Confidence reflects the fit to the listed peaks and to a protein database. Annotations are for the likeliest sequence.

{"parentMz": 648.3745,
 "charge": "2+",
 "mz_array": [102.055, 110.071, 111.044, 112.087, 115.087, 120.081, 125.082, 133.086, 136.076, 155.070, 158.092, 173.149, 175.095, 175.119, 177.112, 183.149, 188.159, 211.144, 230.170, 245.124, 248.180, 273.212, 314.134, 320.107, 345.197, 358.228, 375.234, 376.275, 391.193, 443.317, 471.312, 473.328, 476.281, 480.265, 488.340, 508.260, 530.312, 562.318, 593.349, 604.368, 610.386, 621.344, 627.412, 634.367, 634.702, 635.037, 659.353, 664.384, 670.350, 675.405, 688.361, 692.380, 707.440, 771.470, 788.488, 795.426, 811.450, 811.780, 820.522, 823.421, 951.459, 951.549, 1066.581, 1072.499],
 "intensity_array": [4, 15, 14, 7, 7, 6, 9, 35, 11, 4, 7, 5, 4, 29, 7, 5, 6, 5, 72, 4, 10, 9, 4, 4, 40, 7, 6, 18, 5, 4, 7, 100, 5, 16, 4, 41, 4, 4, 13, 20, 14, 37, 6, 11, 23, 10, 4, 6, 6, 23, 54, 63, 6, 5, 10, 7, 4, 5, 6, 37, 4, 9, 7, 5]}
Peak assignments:
ion	m/z
y1 +K(+229.16)	376.275
y2 +P	473.328
y3 +M	604.368
y4 +A	675.405
y5 +I	788.488
y6 +Y	951.549
y6(2+)	476.281
b1 +(+229.16)-D	345.197
b2 +Y	508.260
b3 +I	621.344
b4 +A	692.380
b5 +M	823.421
a2	480.265
a3	593.349
a4	664.384
a5	795.426
Y immonium	136.076
intact tag	230.170
Top hit: (+229.16)-DYIAMPK(+229.16)
Certainty: firm
PTMs: a TMT 6/10/11-plex tag on the N-terminus and a TMT 6/10/11-plex tag on K7 | Chemical formula: C54[13C]8H100N10[15N]2O15S | Calculated monoisotopic mass: 1294.7361 Da | Precursor mass error: -1.3 ppm | Share of listed intensity explained: 56% | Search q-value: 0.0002

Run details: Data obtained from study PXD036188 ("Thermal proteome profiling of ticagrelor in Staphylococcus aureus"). The sample was taken from Staphylococcus aureus. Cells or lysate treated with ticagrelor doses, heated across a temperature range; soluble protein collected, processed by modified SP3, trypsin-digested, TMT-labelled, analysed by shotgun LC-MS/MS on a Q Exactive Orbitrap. Sample conditions: tmt mix: ticagrelor doses and temperatures (2D thermal proteome profiling). Enzyme: trypsin. Acquired on Q Exactive.